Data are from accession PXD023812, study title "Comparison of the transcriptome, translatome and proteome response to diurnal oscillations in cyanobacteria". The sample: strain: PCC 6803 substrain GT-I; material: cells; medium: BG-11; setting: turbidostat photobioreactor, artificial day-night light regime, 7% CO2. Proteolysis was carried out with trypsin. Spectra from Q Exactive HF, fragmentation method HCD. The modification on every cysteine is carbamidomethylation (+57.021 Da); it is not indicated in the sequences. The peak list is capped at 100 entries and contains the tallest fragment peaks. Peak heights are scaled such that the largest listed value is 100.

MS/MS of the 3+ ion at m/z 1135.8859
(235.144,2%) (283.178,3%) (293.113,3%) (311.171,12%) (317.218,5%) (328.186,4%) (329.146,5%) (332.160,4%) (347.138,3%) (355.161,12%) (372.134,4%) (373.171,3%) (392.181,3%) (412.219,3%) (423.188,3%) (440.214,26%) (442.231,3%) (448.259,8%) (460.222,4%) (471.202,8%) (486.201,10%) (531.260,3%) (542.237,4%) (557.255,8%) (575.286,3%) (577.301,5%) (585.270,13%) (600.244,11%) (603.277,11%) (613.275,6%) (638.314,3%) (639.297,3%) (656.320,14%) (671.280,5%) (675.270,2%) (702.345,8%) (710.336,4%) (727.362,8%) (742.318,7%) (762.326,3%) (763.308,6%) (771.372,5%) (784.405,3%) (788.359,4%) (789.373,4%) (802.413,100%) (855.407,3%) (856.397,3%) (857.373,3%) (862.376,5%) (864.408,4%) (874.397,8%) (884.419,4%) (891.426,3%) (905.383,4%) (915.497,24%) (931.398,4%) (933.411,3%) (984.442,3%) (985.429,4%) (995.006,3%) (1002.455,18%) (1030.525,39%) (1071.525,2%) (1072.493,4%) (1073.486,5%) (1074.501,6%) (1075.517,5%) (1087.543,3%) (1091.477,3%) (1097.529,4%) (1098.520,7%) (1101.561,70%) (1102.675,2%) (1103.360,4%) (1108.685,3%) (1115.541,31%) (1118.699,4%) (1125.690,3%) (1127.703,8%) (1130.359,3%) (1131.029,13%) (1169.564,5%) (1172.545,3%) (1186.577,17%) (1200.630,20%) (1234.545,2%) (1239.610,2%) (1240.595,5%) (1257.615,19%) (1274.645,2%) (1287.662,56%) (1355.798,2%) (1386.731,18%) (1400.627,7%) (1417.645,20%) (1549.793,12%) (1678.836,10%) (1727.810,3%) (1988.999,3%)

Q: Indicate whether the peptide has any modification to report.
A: Yes, record oxidation on M8.

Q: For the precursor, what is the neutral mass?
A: The expression (m/z − 1.00728) × 3 evaluates to 3404.636 Da.

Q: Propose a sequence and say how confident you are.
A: DLVNDVAM(+15.99)QIAACPNVEYVSVADIPQEMVAK (prob. 99%)

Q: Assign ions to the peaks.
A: 802.413: y7 | 1101.561: y10 | 1287.662: y12 | 1030.525: y9 | 1115.541: b10 | 440.214: PNVE internal | 915.497: y8 | 1200.630: y11 | 1417.645: b13 | 1257.615: b12 | 1002.455: b9 | 1386.731: y13 | 1186.577: b11 | 656.320: b6 | 585.270: PQEMV internal | 311.171: PNV internal | 355.161: PQE internal | 1549.793: y14 | 603.277: PNVEY internal | 486.201: PQEM internal | 1678.836: y15 | 702.345: PNVEYV internal | 557.255: b5 | 727.362: b7 | 874.397: b8 | 448.259: y4 | 471.202: CPNV internal | 1400.627: b13-NH3 | 1098.520: b10-NH3 | 317.218: y3 | 1240.595: b12-NH3 | 577.301: y5 | 329.146: VND internal | 372.134: CPN internal | 328.186: b3 | 1097.529: b10-H2O | 460.222: AM(+15.99)QI internal | 985.429: b9-NH3 | 710.336: b7-NH3 | 293.113: EY internal | 1988.999: y18 | 1087.543: a10 | 1727.810: b16 | 638.314: b6-H2O | 373.171: SVAD internal | 639.297: b6-NH3 | 442.231: b4 | 347.138: AM(+15.99)Q internal | 995.006: y18++ | 857.373: b8-NH3 | 984.442: b9-H2O | 784.405: y7-H2O | 392.181: VEY internal | 1239.610: b12-H2O

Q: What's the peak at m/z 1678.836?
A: m/z 1678.836 is due to y15, that is, the last 15 residues (EYVSVADIPQEMVAK), charge 1+.

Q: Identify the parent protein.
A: Elongation factor Ts (tsf, P74070), residues 93 to 123.